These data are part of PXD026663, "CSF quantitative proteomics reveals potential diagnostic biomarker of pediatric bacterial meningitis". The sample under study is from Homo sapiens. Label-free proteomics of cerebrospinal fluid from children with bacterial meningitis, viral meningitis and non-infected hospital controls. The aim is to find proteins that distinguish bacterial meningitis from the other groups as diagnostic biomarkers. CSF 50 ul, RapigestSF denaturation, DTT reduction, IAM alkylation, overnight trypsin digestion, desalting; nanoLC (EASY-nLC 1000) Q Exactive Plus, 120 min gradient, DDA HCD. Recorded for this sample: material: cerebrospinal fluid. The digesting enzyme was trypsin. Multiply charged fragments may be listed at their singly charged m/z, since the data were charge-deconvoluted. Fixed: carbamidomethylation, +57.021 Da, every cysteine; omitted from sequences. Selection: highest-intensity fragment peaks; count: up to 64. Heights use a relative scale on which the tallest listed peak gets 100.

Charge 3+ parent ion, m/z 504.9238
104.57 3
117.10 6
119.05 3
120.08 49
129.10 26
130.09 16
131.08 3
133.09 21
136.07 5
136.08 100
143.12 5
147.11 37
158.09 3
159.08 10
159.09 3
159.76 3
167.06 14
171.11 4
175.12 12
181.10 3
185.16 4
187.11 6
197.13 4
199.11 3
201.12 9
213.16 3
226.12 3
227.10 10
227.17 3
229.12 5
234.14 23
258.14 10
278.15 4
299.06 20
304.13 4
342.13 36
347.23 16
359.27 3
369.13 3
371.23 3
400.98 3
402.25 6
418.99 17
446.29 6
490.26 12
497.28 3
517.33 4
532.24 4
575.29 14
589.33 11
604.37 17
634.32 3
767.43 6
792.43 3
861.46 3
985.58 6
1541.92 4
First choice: TGFPEDVYSAVLSK (prob. 0.99)
Chemical formula: C69H105N15O23; Backbone bonds with an ion: 9 of 13; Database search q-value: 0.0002; Protein match: Cadherin-2 (CDH2, P19022); Residues: 34-47; Taxon: Homo sapiens; Neutral mass: 1511.750 Da; Stretches of unproven order: T1-G2, F3-E5, D6-V7
Fragment ions:
104.57 3 unknown
117.10 6 unknown
119.05 3 unknown
120.08 49 immonium F
129.10 26 y1-H2O
130.09 16 y1-NH3
131.08 3 a2
133.09 21 unknown
136.07 5 unknown
136.08 100 immonium Y
143.12 5 int. AV-CO
147.11 37 y1
158.09 3 unknown
159.08 10 b2
159.09 3 unknown
159.76 3 unknown
167.06 14 unknown
171.11 4 int. AV
175.12 12 unknown
181.10 3 unknown
185.16 4 int. VL-CO
187.11 6 unknown
197.13 4 unknown
199.11 3 int. PE-CO
201.12 9 int. LS
213.16 3 int. VL
226.12 3 unknown
227.10 10 int. PE
227.17 3 unknown
229.12 5 unknown
234.14 23 y2
258.14 10 int. SAV
278.15 4 a3
299.06 20 unknown
304.13 4 unknown
342.13 36 int. PED
347.23 16 y3
359.27 3 unknown
369.13 3 unknown
371.23 3 int. SAVL
400.98 3 unknown
402.25 6 unknown
418.99 17 unknown
446.29 6 y4
490.26 12 unknown
497.28 3 unknown
517.33 4 y5
532.24 4 b5
575.29 14 unknown
589.33 11 unknown
604.37 17 y6
634.32 3 unknown
767.43 6 y7
792.43 3 unknown
861.46 3 unknown
985.58 6 unknown
1541.92 4 unknown